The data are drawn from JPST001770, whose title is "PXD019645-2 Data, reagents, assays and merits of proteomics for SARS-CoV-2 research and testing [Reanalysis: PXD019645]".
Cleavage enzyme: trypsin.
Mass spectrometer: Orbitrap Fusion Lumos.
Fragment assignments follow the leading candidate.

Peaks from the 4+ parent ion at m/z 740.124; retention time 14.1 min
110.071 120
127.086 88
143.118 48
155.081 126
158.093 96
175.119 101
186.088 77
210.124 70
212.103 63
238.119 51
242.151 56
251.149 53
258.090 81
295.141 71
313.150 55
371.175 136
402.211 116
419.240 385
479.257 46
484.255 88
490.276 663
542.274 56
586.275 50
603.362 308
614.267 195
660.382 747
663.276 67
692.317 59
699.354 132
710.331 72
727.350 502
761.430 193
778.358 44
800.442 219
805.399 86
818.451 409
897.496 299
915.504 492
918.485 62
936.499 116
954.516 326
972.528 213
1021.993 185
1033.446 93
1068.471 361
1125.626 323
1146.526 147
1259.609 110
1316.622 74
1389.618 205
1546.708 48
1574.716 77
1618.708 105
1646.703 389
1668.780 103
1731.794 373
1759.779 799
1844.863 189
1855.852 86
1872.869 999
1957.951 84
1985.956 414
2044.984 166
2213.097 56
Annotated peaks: 175.119: y1 +R; 419.240: y3 +PF; 210.124: y3 2+; 490.276: y4 +A; 603.362: y5 +I; 660.382: y6 +G; 761.430: y7 +T; 818.451: y8 +G; 915.504: y9 +P; 972.528: y10 +G; 186.088: b2 +NA; 614.267: b6; 727.350: b7 +L; 1068.471: b10 +PED; 1389.618: b13 +PSH; 1646.703: b15 +PC[Carbamidomethyl]; 1759.779: b16 +I; 1872.869: b17 +L; 1985.956: b18 +I; 1021.993: b19 2+ +G; 402.211: y3-NH3; 800.442: y8-H2O; 897.496: y9-H2O; 954.516: y10-H2O; 936.499: y18-H2O 2+; 2213.097: y21-H2O; 710.331: b7-NH3; 1855.852: b17-NH3; 158.093: a2; 586.275: a6; 699.354: a7; 1618.708: a15; 1731.794: a16; 1844.863: a17; 1957.951: a18; 127.086: GP-CO internal; 155.081: GP internal; 212.103: GPG internal; 242.151: GIA internal; 251.149: HL internal; 258.090: PC[Carbamidomethyl] internal; 313.150: GPGT internal; 371.175: PC[Carbamidomethyl]I internal; 484.255: PC[Carbamidomethyl]IL internal; 663.276: PEDPSH internal; 692.317: PSHPC[Carbamidomethyl]I internal; 110.071: immonium H
Possible identities:
  NASGFHLPEDPSHPC[Carbamidomethyl]ILIGPGTGIAPFR (99%)
Modified residues: carbamidomethylation on C15; Theoretical neutral mass: 2956.4654 Da; Bonds covered: 17 of 27; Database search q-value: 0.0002; Precursor neutral mass: 2956.467 Da